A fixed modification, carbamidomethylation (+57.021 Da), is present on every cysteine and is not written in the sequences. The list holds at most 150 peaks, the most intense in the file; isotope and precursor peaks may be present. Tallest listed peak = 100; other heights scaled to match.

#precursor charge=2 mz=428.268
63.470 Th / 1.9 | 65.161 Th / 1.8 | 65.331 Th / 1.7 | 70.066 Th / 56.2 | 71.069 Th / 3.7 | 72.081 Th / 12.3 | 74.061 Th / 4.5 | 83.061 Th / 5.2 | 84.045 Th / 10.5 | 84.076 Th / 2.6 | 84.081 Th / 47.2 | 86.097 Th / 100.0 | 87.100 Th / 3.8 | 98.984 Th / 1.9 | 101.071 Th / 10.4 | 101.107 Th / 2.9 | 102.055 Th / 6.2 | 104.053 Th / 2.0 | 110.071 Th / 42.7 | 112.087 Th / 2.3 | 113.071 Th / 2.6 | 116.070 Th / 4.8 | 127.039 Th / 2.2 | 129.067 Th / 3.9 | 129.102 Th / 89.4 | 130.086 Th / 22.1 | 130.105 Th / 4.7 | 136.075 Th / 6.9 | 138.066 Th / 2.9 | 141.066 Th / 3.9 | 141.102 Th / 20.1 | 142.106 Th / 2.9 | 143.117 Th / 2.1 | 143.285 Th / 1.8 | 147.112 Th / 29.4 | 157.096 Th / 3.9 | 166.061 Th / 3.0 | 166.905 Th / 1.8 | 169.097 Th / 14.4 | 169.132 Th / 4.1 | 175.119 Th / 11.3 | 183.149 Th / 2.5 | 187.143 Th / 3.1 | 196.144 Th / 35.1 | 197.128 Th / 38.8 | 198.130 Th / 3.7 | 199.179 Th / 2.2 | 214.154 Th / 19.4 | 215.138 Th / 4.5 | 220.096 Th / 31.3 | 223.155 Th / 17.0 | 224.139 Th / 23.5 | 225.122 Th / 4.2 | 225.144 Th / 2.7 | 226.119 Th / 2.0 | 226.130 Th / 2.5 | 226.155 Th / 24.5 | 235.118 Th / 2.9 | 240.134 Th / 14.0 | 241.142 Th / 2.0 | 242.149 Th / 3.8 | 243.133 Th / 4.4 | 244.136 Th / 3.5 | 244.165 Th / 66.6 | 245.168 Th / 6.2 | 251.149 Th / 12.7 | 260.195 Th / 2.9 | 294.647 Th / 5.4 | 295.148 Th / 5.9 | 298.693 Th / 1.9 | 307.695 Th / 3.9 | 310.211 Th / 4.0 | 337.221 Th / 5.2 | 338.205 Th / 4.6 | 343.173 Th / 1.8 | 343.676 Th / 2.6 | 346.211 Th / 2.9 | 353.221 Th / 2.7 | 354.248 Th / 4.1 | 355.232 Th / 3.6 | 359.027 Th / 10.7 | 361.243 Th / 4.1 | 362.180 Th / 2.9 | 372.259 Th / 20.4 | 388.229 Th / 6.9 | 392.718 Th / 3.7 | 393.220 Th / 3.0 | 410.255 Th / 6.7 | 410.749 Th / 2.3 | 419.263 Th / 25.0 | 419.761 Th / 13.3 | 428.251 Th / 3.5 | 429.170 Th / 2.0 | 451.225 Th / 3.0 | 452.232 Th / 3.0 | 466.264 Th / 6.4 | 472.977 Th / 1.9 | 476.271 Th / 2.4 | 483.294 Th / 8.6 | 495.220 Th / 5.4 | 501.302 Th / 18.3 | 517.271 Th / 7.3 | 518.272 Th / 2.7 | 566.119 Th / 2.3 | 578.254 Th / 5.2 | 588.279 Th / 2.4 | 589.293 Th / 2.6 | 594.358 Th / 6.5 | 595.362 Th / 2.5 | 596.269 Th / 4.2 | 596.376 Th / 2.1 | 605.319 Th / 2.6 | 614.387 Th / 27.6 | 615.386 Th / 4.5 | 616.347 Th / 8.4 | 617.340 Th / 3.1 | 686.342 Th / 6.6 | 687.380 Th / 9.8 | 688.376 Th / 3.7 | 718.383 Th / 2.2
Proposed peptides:
* QLLEKPK [99%]
Elemental formula: C39H70N10O11 | Calculated monoisotopic mass: 854.5226 Da | Matched intensity: 59% | Backbone bonds with an ion: 5 of 6 | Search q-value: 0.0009 | From protein: Skeleton binding protein 1 (sbp1, Q9NFF5) | Residues: 328-334 | Organism: Plasmodium falciparum | Order not shown by the fragments: Q1-L2
Assignments: immonium P = 70.07, immonium P M+1 = 71.07, immonium E-18 = 84.05, immonium K-17 = 84.08, immonium L/I = 86.10, immonium L/I M+1 = 87.10, a1 = 101.07, immonium K = 101.11, immonium E = 102.06, y1-18 = 129.10, y1-17 = 130.09, y1-18 M+1 = 130.11, y1 = 147.11, a2 = 214.15, int. LE-28 = 215.14, b2-18 = 224.14, b2-17 = 225.12, b2-18 M+1 = 225.14, y2-18 = 226.16, b2 = 242.15, int. LE = 243.13, y2 = 244.17, y2 M+1 = 245.17, y5-18^2 = 298.69, y5^2 = 307.70, b3-18 = 337.22, b3-17 = 338.21, b6-18^2 = 346.21, y3-18 = 354.25, b3 = 355.23, y3 = 372.26, p-18^2 = 419.26, p-18^2 M+1 = 419.76, b4-18 = 466.26, y4-18 = 483.29, y4 = 501.30, b5-18 = 594.36, b5-18 M+1 = 595.36, y5-18 = 596.38, y5 = 614.39, y5 M+1 = 615.39

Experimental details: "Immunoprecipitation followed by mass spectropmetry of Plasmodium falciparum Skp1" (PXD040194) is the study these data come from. The origin of the sample is Plasmodium falciparum 3D7. The study characterises Cullin-RING E3 ubiquitin ligases of the malaria parasite Plasmodium falciparum. For digestion, trypsin was used. Instrument: Q Exactive HF; fragmentation: HCD.